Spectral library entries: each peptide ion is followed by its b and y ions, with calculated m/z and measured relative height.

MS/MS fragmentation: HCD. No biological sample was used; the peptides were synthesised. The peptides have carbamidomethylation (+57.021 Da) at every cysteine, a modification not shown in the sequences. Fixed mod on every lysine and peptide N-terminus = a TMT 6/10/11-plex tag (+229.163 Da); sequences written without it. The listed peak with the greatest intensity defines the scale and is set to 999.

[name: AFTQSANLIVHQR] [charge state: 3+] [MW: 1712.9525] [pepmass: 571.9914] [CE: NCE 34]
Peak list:
175.12 / 160 (y1)
220.62 / 110 (y3²⁺)
270.16 / 110 (y4²⁺)
301.21 / 60 (b1)
303.18 / 150 (y2)
326.70 / 100 (y5²⁺)
383.24 / 40 (y6²⁺)
440.24 / 470 (y3)
448.28 / 210 (b2)
539.30 / 999 (y4)
549.32 / 280 (b3)
652.39 / 759 (y5)
677.38 / 400 (b4)
764.41 / 270 (b5)
765.47 / 240 (y6)
835.45 / 230 (b6)
879.52 / 380 (y7)
949.49 / 450 (b7)
1037.59 / 90 (y9)
1062.58 / 130 (b8)
1175.66 / 30 (b9)
END

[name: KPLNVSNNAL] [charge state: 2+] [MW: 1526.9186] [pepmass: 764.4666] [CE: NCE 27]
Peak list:
203.14 / 10 (y2)
317.18 / 20 (y3)
431.22 / 20 (y4)
505.84 / 120 (b5²⁺)
518.26 / 20 (y5)
549.36 / 80 (b6²⁺)
587.43 / 260 (b1)
606.38 / 200 (b7²⁺)
663.40 / 629 (b8²⁺)
698.92 / 999 (b9²⁺)
797.56 / 30 (b3)
911.61 / 30 (b4)
941.51 / 70 (y9)
1010.68 / 50 (b5)
1097.71 / 30 (b6)
1211.75 / 30 (b7)
END

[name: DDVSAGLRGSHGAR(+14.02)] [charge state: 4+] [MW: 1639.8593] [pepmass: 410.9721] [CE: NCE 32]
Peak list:
189.13 / 100 (y1)
227.63 / 20 (y4²⁺)
260.17 / 10 (y2)
299.66 / 10 (y6²⁺)
308.84 / 10 (y9³⁺)
317.19 / 120 (y3)
332.52 / 50 (y10³⁺)
345.20 / 100 (b1)
361.53 / 50 (y11³⁺)
377.71 / 10 (y7²⁺)
434.25 / 40 (y8²⁺)
454.25 / 50 (y4)
460.22 / 999 (b2)
462.76 / 490 (y9²⁺)
498.28 / 500 (y10²⁺)
541.79 / 569 (y11²⁺)
550.80 / 10 (b9²⁺)
559.29 / 250 (b3)
591.33 / 10 (y12²⁺)
594.31 / 60 (b10²⁺)
598.31 / 70 (y6)
646.32 / 80 (b4)
END

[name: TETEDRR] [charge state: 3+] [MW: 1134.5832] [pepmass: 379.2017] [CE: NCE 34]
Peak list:
166.11 / 999 (y2²⁺)
175.12 / 699 (y1)
223.63 / 689 (y3²⁺)
331.22 / 440 (b1)
338.67 / 240 (y5²⁺)
403.19 / 50 (y6²⁺)
446.25 / 40 (y3)
460.26 / 440 (b2)
561.31 / 160 (b3)
690.35 / 140 (b4)
805.38 / 140 (y6)
END

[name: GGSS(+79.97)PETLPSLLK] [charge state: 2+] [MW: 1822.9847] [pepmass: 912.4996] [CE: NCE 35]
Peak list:
287.19 / 110 (b1)
344.21 / 180 (b2)
376.28 / 739 (y1)
431.25 / 160 (b3)
489.36 / 290 (y2)
598.24 / 60 (b4)
602.44 / 140 (y3)
689.48 / 60 (y4)
786.53 / 999 (y5)
824.34 / 50 (b6)
899.61 / 150 (y6)
1000.66 / 110 (y7)
1226.76 / 440 (y9)
END

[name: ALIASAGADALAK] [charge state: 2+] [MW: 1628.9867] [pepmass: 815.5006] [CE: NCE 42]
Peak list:
301.21 / 919 (b1)
376.28 / 330 (y1)
414.29 / 999 (b2)
447.31 / 320 (y2)
527.38 / 509 (b3)
560.40 / 120 (y3)
598.41 / 300 (b4)
631.43 / 270 (y4)
685.44 / 180 (b5)
746.46 / 70 (y5)
756.48 / 70 (b6)
813.50 / 90 (b7)
817.50 / 30 (y6)
874.52 / 90 (y7)
884.54 / 30 (b8)
945.56 / 50 (y8)
999.57 / 180 (b9)
1032.59 / 70 (y9)
1070.60 / 70 (b10)
1103.63 / 80 (y10)
1183.69 / 20 (b11)
1216.71 / 20 (y11)
1329.79 / 10 (y12)
END

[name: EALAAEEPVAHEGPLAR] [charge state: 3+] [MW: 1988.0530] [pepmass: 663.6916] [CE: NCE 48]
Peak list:
175.12 / 330 (y1)
246.16 / 50 (y2)
359.21 / 420 (b1)
390.21 / 70 (y7²⁺)
430.25 / 769 (b2)
456.29 / 80 (y4)
513.31 / 599 (y5)
543.33 / 899 (b3)
614.37 / 999 (b4)
642.36 / 260 (y6)
685.41 / 509 (b5)
779.42 / 110 (y7)
780.41 / 40 (y15²⁺)
814.45 / 310 (b6)
850.45 / 120 (y8)
943.49 / 170 (b7)
949.52 / 30 (y9)
1040.55 / 10 (b8)
1046.57 / 70 (y10)
END

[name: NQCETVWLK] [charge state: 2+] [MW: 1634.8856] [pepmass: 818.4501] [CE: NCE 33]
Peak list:
344.21 / 480 (b1)
376.28 / 999 (y1)
472.27 / 290 (b2)
489.36 / 549 (y2)
632.30 / 160 (b3)
675.44 / 779 (y3)
761.34 / 360 (b4)
774.51 / 190 (y4)
862.39 / 470 (b5)
875.56 / 200 (y5)
961.46 / 609 (b6)
1004.60 / 100 (y6)
1147.54 / 260 (b7)
1164.63 / 100 (y7)
1260.62 / 150 (b8)
1292.69 / 60 (y8)
END

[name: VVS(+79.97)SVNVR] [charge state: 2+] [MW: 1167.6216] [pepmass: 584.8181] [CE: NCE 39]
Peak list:
175.12 / 999 (y1)
274.19 / 70 (y2)
329.24 / 300 (b1)
388.23 / 60 (y3)
428.31 / 80 (b2)
487.30 / 40 (y4)
574.33 / 70 (y5)
END

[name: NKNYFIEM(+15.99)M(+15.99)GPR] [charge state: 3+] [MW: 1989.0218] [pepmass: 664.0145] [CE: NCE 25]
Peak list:
175.12 / 80 (y1)
272.17 / 80 (y2)
329.19 / 200 (y3)
344.21 / 130 (b1)
351.24 / 300 (b2²⁺)
408.26 / 380 (b3²⁺)
476.23 / 70 (y4)
489.79 / 829 (b4²⁺)
563.33 / 999 (b5²⁺)
619.87 / 659 (b6²⁺)
623.26 / 170 (y5)
684.39 / 969 (b7²⁺)
752.31 / 150 (y6)
757.91 / 270 (b8²⁺)
831.43 / 140 (b9²⁺)
859.94 / 170 (b10²⁺)
865.39 / 170 (y7)
908.46 / 70 (b11²⁺)
1012.46 / 220 (y8)
1175.52 / 80 (y9)
END

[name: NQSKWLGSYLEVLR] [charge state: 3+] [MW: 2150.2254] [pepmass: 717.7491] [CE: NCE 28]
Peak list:
175.12 / 949 (y1)
288.20 / 50 (y2)
344.21 / 210 (b1)
387.27 / 619 (y3)
458.78 / 569 (b4²⁺)
472.27 / 130 (b2)
551.82 / 549 (b5²⁺)
608.37 / 999 (b6²⁺)
629.40 / 50 (y5)
680.39 / 210 (b8²⁺)
761.92 / 210 (b9²⁺)
818.47 / 170 (b10²⁺)
840.49 / 80 (y12²⁺)
882.99 / 509 (b11²⁺)
932.52 / 210 (b12²⁺)
936.51 / 300 (y8)
989.06 / 150 (b13²⁺)
1049.60 / 60 (y9)
END

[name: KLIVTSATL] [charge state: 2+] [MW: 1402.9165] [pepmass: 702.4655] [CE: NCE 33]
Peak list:
132.10 / 20 (y1)
233.15 / 220 (y2)
304.19 / 20 (y3)
456.84 / 390 (b4²⁺)
492.27 / 20 (y5)
507.36 / 420 (b5²⁺)
550.88 / 699 (b6²⁺)
586.39 / 999 (b7²⁺)
587.43 / 60 (b1)
636.92 / 879 (b8²⁺)
700.51 / 60 (b2)
813.60 / 90 (b3)
912.66 / 110 (b4)
1013.71 / 50 (b5)
1100.74 / 50 (b6)
1171.78 / 70 (b7)
1272.83 / 10 (b8)
END

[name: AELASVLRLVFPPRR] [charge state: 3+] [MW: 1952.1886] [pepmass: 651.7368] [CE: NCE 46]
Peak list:
175.12 / 999 (y1)
301.21 / 140 (b1)
430.25 / 210 (b2)
525.33 / 40 (y4)
535.33 / 150 (b8²⁺)
543.33 / 170 (b3)
591.87 / 90 (b9²⁺)
614.37 / 200 (b4)
641.41 / 130 (b10²⁺)
701.40 / 280 (b5)
714.94 / 80 (b11²⁺)
771.46 / 20 (y6)
800.47 / 120 (b6)
884.55 / 20 (y7)
913.56 / 50 (b7)
END